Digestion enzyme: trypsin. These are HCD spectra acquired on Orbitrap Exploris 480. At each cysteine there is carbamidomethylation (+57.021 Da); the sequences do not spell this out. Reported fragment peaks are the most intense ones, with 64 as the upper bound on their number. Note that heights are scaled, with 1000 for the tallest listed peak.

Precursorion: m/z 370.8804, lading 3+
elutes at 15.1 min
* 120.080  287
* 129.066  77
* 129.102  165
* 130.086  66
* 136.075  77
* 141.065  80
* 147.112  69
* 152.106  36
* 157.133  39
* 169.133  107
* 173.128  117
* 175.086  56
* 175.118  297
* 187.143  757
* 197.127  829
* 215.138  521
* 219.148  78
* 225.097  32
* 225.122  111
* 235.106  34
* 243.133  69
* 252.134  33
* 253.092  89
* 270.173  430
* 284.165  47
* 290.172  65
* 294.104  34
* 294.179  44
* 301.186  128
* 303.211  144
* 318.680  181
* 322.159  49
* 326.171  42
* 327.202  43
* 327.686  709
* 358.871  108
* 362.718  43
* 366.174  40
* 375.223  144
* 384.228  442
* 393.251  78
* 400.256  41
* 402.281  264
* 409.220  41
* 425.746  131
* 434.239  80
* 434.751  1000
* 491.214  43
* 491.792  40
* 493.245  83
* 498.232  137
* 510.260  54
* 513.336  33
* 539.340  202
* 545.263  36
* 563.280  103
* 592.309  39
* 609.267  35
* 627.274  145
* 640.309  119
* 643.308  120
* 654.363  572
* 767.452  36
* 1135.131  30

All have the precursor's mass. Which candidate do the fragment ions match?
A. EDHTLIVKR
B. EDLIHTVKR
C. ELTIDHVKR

Option C. The number of matched b and y ions is 3 for A, 3 for B and 11 for C.

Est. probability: 99%
Marked peaks: y1 175.118 | y2 303.211 | y3 402.281 | y4 539.340 | y4^2 270.173 | y5 654.363 | y5^2 327.686 | y6 767.452 | y6^2 384.228 | y7^2 434.751 | y7^3 290.172 | b2 243.133 | y5-H2O^2 318.680 | y6-H2O^2 375.223 | y7-H2O^2 425.746 | b2-H2O 225.122 | b3-H2O 326.171 | a2 215.138 | int. DH-CO 225.097 | int. DH 253.092 | int. IDH 366.174